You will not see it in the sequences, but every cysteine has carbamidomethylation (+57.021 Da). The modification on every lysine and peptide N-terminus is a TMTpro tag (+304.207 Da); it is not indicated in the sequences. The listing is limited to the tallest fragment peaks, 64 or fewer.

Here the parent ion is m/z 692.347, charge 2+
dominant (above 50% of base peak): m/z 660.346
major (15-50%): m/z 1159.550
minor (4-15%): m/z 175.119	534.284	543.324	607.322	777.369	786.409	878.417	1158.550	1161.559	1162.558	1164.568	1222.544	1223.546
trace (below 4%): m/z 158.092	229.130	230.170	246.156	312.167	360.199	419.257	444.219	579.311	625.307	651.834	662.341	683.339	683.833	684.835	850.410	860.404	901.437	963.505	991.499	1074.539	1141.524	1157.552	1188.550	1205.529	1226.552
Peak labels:
y1-NH3: 158.092
y1: 175.119
y2-NH3: 229.130
y2: 246.156
b1: 419.257
b2: 534.284
y5-CH4SO: 543.324
y5: 607.322
parent-CH4SO++: 660.346
b3: 662.341
parent-H2O++: 683.339
parent-NH3++: 683.833
b4: 777.369
y7-CH4SO: 786.409
y7: 850.410
b5-H2O: 860.404
b5: 878.417
y8-CH4SO: 901.437
a6: 963.505
b6: 991.499
b7-CH4SO: 1074.539
Sequences that fit:
  NDQDTLM(+15.99)AR [high]
Modified residues: oxidation on M7; Formula: C49[13C]7H95N15[15N]2O21S; Backbone bonds with an ion: 8 of 8; Protein: Inositol polyphosphate-4-phosphatase type I A (Inpp4a, Q9EPW0); Protein's organism: Mus musculus; Neutral mass: 1382.679 Da; Order not fixed by the main ion series: none

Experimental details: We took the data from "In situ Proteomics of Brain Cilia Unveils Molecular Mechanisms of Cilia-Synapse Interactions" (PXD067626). Organism: Mus musculus. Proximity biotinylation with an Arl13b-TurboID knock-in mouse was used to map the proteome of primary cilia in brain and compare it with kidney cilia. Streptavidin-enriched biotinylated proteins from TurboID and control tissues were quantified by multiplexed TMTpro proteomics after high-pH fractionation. Experimental condition: extract: streptavidin-enriched biotinylated proteins; fraction: fraction 1. The protein sample was treated with trypsin for digestion. Ion dissociation was performed by HCD.